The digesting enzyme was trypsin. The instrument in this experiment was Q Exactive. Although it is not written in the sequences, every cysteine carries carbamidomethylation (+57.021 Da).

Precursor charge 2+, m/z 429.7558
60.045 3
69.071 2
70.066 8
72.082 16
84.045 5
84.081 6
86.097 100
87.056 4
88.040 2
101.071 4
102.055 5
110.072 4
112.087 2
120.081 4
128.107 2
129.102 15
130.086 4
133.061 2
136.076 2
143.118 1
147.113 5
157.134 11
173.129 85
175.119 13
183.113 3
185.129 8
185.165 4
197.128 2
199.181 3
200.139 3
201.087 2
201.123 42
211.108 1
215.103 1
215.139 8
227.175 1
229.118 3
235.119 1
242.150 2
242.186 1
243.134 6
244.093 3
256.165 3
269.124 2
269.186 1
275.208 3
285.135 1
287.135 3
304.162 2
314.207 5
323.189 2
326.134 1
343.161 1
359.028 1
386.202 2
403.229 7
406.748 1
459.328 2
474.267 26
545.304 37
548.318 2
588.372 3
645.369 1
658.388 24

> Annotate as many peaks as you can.
  86.097 imm. L/I
  173.129 a2+
  201.123 b2+
  545.304 y5+
  474.267 y4+
  658.388 y6+
  72.082 imm. V
  175.119 y1+
  157.134 LA-CO internal
  185.129 LA internal
  403.229 y3+
  84.045 imm. E-H2O
  314.207 b3+
  102.055 imm. E
  229.118 VE internal
  183.113 b2-H2O+
  60.045 a1+
  199.181 LL-CO internal
  256.165 LAA internal
  287.135 y2-NH3+
  304.162 y2+
  386.202 y3-NH3+
  112.087 imm. R-NH3
  242.150 AAV internal
  211.108 VE-H2O internal
  227.175 LL internal

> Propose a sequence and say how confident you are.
{"SLLAAVER": "very strong"}

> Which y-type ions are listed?
y1, y2, y3, y4, y5 and y6.